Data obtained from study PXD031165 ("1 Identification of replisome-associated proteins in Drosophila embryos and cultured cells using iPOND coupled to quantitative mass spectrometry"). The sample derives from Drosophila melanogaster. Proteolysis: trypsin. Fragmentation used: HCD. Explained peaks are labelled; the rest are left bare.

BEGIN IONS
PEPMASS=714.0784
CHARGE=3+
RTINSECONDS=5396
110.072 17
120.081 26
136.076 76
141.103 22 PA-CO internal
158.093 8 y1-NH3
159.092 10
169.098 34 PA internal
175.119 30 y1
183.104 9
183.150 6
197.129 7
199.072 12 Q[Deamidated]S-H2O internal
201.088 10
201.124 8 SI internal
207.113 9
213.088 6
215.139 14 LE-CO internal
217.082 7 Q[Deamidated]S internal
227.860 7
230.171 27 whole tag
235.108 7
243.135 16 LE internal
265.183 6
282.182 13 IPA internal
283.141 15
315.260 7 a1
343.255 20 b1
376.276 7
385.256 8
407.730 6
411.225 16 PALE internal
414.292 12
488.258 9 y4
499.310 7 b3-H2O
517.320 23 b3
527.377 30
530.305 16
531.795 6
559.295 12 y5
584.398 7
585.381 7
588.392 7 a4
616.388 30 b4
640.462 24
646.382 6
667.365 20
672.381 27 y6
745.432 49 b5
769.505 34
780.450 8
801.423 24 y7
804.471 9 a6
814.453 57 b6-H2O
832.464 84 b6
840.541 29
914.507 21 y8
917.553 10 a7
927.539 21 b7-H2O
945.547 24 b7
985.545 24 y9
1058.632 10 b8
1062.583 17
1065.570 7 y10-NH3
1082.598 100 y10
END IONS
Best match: [TMT6plex]-ISSVQ[Deamidated]SIIPALELANAQR
Conf.: very high
Error: +1.5 ppm | Intensity explained: 64% | Bonds covered: 14 of 17 | Protein match: Heat shock protein 60A (Hsp60A, O02649) | Protein's organism: Drosophila melanogaster | Observed mass: 2139.213 Da